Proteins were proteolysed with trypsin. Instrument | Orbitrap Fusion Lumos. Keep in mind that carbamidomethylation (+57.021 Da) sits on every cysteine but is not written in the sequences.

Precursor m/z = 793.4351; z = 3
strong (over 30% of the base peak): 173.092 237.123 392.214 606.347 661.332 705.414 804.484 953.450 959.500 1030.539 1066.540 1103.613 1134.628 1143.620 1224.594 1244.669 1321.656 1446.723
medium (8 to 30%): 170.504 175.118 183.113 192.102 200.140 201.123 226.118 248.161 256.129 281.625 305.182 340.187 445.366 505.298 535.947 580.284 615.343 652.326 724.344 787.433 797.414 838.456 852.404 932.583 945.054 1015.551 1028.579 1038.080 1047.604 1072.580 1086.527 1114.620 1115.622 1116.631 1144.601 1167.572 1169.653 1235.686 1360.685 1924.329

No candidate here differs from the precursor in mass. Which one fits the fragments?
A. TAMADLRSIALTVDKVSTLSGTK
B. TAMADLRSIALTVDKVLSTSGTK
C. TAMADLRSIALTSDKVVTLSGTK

Answer: C

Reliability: 0.99
Peak identities: b2 = 173.09, int. SI-18 = 183.11, int. SI = 201.12, y2 = 248.16, y3 = 305.18, y4 = 392.21, y5 = 505.30, y6 = 606.35, y7 = 705.41, precursor-18(3+) = 787.43, y8 = 804.48, y9 = 932.58, y18(2+) = 945.05, b9 = 959.50, b10 = 1030.54, y20(2+) = 1038.08, y10 = 1047.60, y21(2+) = 1103.61, a11 = 1115.62, y11-18 = 1116.63, y11 = 1134.63, b11 = 1143.62, y12 = 1235.69, b12 = 1244.67, b14 = 1446.72